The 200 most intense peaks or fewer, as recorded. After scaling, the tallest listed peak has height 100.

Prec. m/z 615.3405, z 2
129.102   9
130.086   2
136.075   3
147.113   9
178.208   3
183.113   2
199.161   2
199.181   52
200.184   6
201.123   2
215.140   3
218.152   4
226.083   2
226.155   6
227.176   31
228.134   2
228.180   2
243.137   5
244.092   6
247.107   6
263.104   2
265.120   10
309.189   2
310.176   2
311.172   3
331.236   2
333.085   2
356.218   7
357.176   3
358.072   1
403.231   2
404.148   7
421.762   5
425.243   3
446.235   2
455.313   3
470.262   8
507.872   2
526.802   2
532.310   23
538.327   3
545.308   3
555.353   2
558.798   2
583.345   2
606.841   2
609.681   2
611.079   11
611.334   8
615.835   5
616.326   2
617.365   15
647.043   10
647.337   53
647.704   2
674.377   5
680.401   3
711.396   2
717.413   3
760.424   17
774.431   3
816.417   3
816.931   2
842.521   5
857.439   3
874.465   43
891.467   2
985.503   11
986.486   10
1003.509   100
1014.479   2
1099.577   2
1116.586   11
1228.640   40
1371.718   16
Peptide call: LLENIDGGSLAK (prob. 99%)
Modified residues: none; Precursor mass error: +0.1 ppm; Neutral mass: 1228.666 Da; Order taken from the database: G7-S9
Interpreted peaks:
y1-H2O: 129.102
y1-NH3: 130.086
y1: 147.113
a2: 199.181
a2 isotope: 200.184
y2-NH3: 201.123
y2: 218.152
internal EN-H2O: 226.083
b2: 227.176
internal NI: 228.134
b2 isotope: 228.180
internal EN: 244.092
y3: 331.236
b3: 356.218
internal LEN: 357.176
b4: 470.262
y6: 532.310
a5: 555.353
y11++: 558.798
b5: 583.345
y7: 647.337
y8: 760.424
y9-NH3: 857.439
y9: 874.465
y10-H2O: 985.503
y10-NH3: 986.486
y10: 1003.509
y11-NH3: 1099.577
y11: 1116.586

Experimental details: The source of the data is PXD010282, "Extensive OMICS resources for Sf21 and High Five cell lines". The study's record names Spodoptera frugiperda and Trichoplusia ni. enzyme=trypsin. The software merged each recognised isotope cluster into one peak at charge 1.